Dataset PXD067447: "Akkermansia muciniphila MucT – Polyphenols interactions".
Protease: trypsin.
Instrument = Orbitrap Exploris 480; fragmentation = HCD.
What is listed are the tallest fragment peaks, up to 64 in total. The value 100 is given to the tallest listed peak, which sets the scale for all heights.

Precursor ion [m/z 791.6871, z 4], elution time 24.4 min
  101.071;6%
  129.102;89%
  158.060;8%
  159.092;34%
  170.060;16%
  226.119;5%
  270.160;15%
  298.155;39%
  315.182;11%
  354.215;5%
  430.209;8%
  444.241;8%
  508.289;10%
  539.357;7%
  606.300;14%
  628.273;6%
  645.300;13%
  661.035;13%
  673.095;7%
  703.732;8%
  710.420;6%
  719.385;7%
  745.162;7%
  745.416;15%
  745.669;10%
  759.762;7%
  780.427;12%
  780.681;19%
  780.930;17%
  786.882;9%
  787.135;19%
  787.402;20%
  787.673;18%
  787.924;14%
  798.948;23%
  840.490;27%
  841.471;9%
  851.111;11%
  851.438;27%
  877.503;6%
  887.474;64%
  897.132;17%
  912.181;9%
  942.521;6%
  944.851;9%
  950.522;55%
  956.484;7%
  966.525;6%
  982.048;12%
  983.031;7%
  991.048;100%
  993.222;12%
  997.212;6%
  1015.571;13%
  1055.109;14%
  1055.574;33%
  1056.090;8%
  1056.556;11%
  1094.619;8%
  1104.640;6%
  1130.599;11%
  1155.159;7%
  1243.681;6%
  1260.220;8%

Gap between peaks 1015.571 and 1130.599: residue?
The peaks are 115.028 apart, matching aspartate (D) with residue mass 115.027.

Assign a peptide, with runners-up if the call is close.
#1 WKDSQPLTVKPSSLPQKLDKPALGPNYR (99%)

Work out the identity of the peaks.
y18++ at 991.048 | y8 at 887.474 | y26+++ at 950.522 | b2-NH3 at 298.155 | imm W at 159.092 | y23+++ at 840.490 | y14++ at 798.948 | y5 at 606.300 | y9 at 1015.571 | b5 at 645.300 | y18+++ at 661.035 | y27+++ at 993.222 | y18-H2O++ at 982.048 | y10 at 1130.599 | b2 at 315.182 | y9++ at 508.289 | y25+++ at 912.181 | y19+++ at 703.732 | y23++ at 1260.220 | y8++ at 444.241 | b3 at 430.209 | b20+++ at 759.762 | y6 at 719.385 | int. PLTVK at 539.357 | y21++ at 1155.159 | b8 at 956.484 | b5-NH3 at 628.273 | b27+++ at 997.212 | y11 at 1243.681 | y20++ at 1104.640 | y17++ at 942.521 | imm Q at 101.071 | int. PQKLDK at 710.420 | int. QP at 226.119 | int. PQK at 354.215

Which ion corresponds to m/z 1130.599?
The signal at m/z 1130.599 is annotated y10: the last 10 residues (DKPALGPNYR), charge 1+.

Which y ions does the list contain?
y5, y6, y8, y9, y10, y11, y14, y17, y18, y19, y20, y21, y23, y25, y26 and y27.

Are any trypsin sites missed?
The number of missed sites is 2: after K2 and K17.

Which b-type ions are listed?
b2, b3, b5, b8, b20 and b27.